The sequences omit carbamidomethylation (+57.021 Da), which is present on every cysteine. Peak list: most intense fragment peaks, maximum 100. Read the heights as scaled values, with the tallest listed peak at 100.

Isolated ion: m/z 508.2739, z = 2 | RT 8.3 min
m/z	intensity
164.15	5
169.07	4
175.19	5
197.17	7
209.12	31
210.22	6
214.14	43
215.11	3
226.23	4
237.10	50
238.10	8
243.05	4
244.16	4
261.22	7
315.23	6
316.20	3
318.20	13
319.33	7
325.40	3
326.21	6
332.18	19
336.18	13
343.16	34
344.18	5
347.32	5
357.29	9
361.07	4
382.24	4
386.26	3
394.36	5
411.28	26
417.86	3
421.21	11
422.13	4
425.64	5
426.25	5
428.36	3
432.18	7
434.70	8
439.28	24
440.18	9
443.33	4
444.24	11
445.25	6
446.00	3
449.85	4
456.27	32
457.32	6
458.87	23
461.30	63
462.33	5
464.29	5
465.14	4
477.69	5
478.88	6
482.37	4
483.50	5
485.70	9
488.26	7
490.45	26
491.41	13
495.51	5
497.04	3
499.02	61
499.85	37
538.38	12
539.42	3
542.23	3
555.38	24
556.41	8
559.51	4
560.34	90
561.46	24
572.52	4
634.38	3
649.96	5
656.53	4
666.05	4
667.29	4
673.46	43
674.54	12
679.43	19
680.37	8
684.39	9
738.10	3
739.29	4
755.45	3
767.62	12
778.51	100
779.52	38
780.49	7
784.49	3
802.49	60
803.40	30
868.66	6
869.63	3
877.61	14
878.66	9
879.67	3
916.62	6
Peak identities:
261.22 → y2
332.18 → y3
461.30 → y4
560.34 → y5
673.46 → y6
802.49 → y7
458.87 → y8²⁺
214.14 → b2
343.16 → b3
456.27 → b4
555.38 → b5
684.39 → b6
755.45 → b7
244.16 → y2-NH3
443.33 → y4-H2O
444.24 → y4-NH3
784.49 → y7-H2O
197.17 → b2-NH3
326.21 → b3-NH3
439.28 → b4-NH3
538.38 → b5-NH3
499.02 → p-H2O²⁺
440.18 → b4-NH3 iso1
457.32 → b4 iso1
462.33 → y4 iso1
539.42 → b5-NH3 iso1
556.41 → b5 iso1
561.46 → y5 iso1
674.54 → y6 iso1
803.40 → y7 iso1
Ranked matches:
1) VNELVEANK	confident
Mods: none
Molecular formula: C43H74N12O16
Mass error: -1.3 ppm
Bond coverage: 7 of 8
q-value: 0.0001
From protein: Optic atrophy 3 protein (OPA3) (Tb11.02.4680, Q384Y5)
Taxon: Trypanosoma brucei
Residues whose order the peaks leave open: N8-K9

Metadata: The material is from Trypanosoma brucei brucei TREU927. Sample details: strain: TREU927; material: affinity-purified mitoribosomal small subunit assembly intermediate. Peptides were generated by digestion with trypsin. Instrument for these spectra: LTQ Orbitrap Elite. Fragments were measured at unit resolution, so match them within 0.5 m/z.